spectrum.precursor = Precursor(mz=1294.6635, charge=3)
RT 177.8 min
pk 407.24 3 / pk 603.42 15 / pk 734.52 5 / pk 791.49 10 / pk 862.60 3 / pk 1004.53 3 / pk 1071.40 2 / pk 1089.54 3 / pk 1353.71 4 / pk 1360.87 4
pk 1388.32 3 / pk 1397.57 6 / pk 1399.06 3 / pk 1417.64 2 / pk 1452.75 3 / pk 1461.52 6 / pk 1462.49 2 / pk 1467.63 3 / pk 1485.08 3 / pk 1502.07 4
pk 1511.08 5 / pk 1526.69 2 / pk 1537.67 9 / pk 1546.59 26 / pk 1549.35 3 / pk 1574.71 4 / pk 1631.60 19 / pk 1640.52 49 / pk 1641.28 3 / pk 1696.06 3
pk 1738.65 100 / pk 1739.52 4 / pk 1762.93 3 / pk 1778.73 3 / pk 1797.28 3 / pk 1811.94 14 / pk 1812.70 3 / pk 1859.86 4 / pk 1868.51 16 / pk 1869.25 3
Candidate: SPLEEC(cam)AEGEPFHIVTPLLESWALSQVAGMPVFLK
Confidence: fairly high, 90%
Mods: carbamidomethylation on C6; Bonds covered: 12 of 34; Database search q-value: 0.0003; Neutral mass: 3880.969 Da
Fragment assignments: {"y3": 407.24, "y5": 603.42, "y6": 734.52, "y7": 791.49, "y8": 862.60, "y10": 1089.54, "b24++": 1353.71, "y13": 1360.87, "b25-H2O++": 1388.32, "b25++": 1397.57, "b26++": 1461.52, "b27++": 1511.08, "b28-H2O++ or b28-NH3++": 1537.67, "b28++": 1546.59, "b30-H2O++": 1631.60, "b30++": 1640.52, "b32++": 1738.65, "y16": 1762.93, "b16-H2O": 1778.73, "b33++": 1811.94, "b34++": 1868.51}

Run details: Biological source: Bos taurus. The enzyme used for digestion was trypsin. The peptide ions were fragmented by CID; the mass spectrometer was LTQ Orbitrap. Fragments were measured at unit resolution, so match them within 0.5 m/z.